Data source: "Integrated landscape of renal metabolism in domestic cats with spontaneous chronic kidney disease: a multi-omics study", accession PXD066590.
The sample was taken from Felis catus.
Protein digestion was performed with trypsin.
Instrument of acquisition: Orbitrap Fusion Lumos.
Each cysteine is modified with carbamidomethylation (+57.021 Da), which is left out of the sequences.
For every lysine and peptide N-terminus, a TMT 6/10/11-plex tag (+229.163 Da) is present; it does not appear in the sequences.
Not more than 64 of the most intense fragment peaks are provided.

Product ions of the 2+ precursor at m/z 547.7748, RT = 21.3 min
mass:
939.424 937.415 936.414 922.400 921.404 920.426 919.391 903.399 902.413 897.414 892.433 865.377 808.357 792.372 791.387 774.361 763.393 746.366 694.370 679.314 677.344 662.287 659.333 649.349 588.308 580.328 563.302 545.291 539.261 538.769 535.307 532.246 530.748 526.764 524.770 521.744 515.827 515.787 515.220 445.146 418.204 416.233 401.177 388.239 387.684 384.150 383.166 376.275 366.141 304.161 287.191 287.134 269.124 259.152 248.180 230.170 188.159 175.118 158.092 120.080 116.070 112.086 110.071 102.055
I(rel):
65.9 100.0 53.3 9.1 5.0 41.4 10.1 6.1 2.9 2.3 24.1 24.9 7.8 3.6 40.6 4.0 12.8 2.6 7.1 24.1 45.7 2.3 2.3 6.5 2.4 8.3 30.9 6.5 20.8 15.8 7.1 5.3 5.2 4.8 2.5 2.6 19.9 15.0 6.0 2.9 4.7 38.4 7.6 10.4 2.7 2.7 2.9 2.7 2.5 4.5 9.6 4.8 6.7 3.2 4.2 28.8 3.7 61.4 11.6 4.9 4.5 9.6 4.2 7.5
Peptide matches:
#1 GEFNNER [0.99]
Modified residues: only the fixed ones; Elemental formula: C43[13C]4H72N13[15N]O16; Mass error: -0.4 ppm; Protein match: Sodium/potassium-transporting ATPase subunit beta (ATP1B1, A0ABI7W9M3); Residues: 137-143; Measured neutral mass: 1093.535 Da; Order not shown by the fragments: none
What each peak is:
102.055: imm E
112.086: imm R-NH3
120.080: imm F
158.092: y1-NH3
175.118: y1
230.170: intact tag
287.134: y2-NH3
287.191: b1
304.161: y2
388.239: a2
401.177: y3-NH3
416.233: b2
418.204: y3
515.220: y4-NH3
532.246: y4
535.307: a3
538.769: parent-H2O++
539.261: parent-NH3++
545.291: b3-H2O
563.302: b3
649.349: a4
659.333: b4-H2O
662.287: y5-NH3
677.344: b4
679.314: y5
763.393: a5
774.361: b5-NH3
791.387: b5
808.357: y6
892.433: a6
902.413: b6-H2O
903.399: b6-NH3
920.426: b6